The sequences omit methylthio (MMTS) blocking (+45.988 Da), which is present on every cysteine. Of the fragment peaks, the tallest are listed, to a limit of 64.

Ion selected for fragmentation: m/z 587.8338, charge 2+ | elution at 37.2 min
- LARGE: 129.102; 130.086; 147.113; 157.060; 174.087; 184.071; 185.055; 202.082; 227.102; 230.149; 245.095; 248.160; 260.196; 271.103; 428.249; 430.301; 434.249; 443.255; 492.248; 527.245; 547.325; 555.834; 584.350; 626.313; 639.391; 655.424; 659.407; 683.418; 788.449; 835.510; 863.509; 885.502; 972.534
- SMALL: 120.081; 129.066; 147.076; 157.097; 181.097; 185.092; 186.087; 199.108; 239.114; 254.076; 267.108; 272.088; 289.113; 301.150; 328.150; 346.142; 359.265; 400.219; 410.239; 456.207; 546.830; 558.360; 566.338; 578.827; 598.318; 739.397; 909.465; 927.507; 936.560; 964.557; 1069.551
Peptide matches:
1. RNLVTVPM[Oxidation]TK, high, 90%
Modified residues: oxidation on M8; Calculated mass: 1173.6540 Da; Precursor error: -0.8 ppm; Matched intensity: 41%; Source protein: Small ribosomal subunit protein uS5c (AXG93_4346s1010, A0A176WU79); Residues: 213-222; Protein's organism: Marchantia polymorpha; Precursor neutral mass: 1173.653 Da; Residues the ladder does not order: R1-T5, P7-M8
Interpreted peaks: 129.102 = y1-H2O, 130.086 = y1-NH3, 147.113 = y1, 230.149 = y2-H2O, 248.160 = y2, 346.142 = PM[Oxidation]T internal, 428.249 = y4-CH4SO, 492.248 = y4, 555.834 = prec-CH4SO^2+, 566.338 = b5-H2O, 578.827 = prec-H2O^2+, 584.350 = b5, 655.424 = a6, 683.418 = b6, 863.509 = b8-CH4SO, 927.507 = b8, 964.557 = b9-CH4SO

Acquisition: Material from Marchantia polymorpha was analysed. Protease: trypsin. The measurements used Orbitrap Exploris 480 as the mass spectrometer and HCD for fragmentation.